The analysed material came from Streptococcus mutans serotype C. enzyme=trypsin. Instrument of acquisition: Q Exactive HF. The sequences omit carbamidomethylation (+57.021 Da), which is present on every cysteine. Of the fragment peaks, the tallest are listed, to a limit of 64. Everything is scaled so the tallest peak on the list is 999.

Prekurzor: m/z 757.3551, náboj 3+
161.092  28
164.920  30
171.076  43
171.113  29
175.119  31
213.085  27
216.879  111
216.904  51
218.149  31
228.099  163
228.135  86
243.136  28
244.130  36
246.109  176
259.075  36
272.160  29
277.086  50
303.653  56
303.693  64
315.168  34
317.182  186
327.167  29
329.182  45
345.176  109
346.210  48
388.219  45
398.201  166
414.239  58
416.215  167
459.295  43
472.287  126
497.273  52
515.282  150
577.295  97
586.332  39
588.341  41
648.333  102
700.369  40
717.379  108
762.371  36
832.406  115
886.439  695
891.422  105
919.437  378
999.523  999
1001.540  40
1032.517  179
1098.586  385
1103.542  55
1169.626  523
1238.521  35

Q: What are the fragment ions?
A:
- 218.15: y(2)
- 346.21: y(3)
- 459.30: y(4)
- 588.34: y(5)
- 717.38: y(6)
- 832.41: y(7)
- 919.44: y(8)
- 1032.52: y(9)
- 1103.54: y(10)
- 414.24: b(4)
- 577.30: b(5)
- 648.33: b(6)
- 762.37: b(7)
- 891.42: b(8)
- 1238.52: b(11)
- 329.18: y(3)-NH3
- 272.16: internal ALS

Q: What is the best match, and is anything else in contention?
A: KVEGYANEM[Oxidation]EALSDEELQAK
Estimated confidence: almost certain
Another precursor seems to contribute: TSGVAVIEGNNPSLR, charge 2, m/z 757.40; its peaks: y(1) 175.12, b(3) 246.11, b(4) 345.18, b(5) 416.22, y(4) 472.29, b(6) 515.28, y(5) 586.33, y(6) 700.37, y(8) 886.44, y(9) 999.52, y(10) 1098.59, y(11) 1169.63